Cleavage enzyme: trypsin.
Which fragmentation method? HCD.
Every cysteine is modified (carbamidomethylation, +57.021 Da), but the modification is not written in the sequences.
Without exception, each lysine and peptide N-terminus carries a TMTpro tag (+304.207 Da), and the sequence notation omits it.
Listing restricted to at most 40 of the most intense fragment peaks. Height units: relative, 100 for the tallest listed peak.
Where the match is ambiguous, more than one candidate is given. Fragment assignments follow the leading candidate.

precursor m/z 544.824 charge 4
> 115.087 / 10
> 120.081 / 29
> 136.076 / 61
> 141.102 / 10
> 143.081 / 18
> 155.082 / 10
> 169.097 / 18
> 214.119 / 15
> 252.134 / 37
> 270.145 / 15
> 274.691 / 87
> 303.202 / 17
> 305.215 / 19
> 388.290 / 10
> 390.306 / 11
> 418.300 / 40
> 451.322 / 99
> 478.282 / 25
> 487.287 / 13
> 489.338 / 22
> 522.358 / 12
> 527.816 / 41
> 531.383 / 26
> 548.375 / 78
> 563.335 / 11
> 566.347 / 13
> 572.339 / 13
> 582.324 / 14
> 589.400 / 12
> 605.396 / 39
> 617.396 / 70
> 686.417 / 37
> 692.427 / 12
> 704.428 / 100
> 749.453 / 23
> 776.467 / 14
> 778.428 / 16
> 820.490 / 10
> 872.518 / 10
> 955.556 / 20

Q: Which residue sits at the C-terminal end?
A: Lysine [K].

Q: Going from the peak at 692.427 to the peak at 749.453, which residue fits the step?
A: Subtraction gives 57.026, which matches the residue mass of glycine (G) (57.021).

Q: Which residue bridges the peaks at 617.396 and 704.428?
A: The distance between the peaks is 87.032, which fits the residue mass of serine (S), 87.032.

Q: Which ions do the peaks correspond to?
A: int(AA-CO) (115.087), int(PA-CO) (141.102), int(AA) (143.081), int(GP) (155.082), int(PA) (169.097), int(AAA) (214.119), int(PAT-H2O) (252.134), int(PAT) (270.145), y2++ (274.691), y3++ (303.202), whole tag (305.215), a1 (390.306), b1 (418.300), y1 (451.322), b2 (489.338), y2 (548.375), a4 (589.400), y3 (605.396), b4 (617.396), b5-H2O (686.417), y4 (692.427), b5 (704.428), y5 (749.453), y6 (820.490), b7 (872.518), b8-H2O (955.556)

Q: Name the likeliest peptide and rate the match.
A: LAGASPATVAAAAAGSGPK, probability 0.90

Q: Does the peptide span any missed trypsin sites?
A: There are none.

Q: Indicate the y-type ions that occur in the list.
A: y1, y2, y3, y4, y5 and y6.